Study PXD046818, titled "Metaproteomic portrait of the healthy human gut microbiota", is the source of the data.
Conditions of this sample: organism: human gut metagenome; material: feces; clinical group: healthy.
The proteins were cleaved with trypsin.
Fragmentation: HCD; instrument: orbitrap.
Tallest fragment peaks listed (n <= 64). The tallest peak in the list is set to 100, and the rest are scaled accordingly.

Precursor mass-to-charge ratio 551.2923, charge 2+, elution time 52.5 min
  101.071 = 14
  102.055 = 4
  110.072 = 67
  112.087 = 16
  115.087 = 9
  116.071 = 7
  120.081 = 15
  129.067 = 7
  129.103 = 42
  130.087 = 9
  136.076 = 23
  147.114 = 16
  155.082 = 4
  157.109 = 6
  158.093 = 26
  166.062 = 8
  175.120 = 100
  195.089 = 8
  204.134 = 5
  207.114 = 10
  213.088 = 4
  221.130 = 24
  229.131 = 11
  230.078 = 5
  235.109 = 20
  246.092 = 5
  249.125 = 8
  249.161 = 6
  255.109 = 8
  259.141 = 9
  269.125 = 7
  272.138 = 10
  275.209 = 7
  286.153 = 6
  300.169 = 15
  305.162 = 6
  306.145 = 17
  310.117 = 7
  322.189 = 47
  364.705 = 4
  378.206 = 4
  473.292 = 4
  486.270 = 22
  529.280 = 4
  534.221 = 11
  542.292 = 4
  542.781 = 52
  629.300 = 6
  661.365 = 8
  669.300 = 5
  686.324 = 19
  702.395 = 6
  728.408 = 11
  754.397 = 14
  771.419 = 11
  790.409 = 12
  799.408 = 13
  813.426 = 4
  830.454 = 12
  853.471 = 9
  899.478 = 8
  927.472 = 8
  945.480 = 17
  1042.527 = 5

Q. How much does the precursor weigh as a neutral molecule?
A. Computed: 1100.570 Da. Method: (m/z − 1.00728) × 2.

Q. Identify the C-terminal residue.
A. That is arginine (R).

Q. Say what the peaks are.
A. y1 +R = 175.120, y4 +GLQ = 473.292, y6 +TQ = 702.395, y7 +Q = 830.454, y8 +D = 945.480, b2 +RD = 272.138, b5 +QTQ = 629.300, b6 +G = 686.324, b7 +L = 799.408, b8 +Q = 927.472, y1-H2O = 157.109, y1-NH3 = 158.093, y2-NH3 = 286.153, y7-NH3 = 813.426, b2-NH3 = 255.109, b5-H2O²⁺ = 306.145, b6-NH3 = 669.300, a7 = 771.419, a8 = 899.478, prec-H2O²⁺ = 542.292, prec-NH3²⁺ = 542.781, immonium Q = 101.071, immonium R-NH3 = 112.087

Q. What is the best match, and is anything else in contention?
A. RDQTQGLQR
P(correct): 0.99
Competing matches: none in contention

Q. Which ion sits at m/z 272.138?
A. m/z 272.138 = b2; the first 2 residues (RD), charge 1+.

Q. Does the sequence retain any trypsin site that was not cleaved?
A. 1, after R1.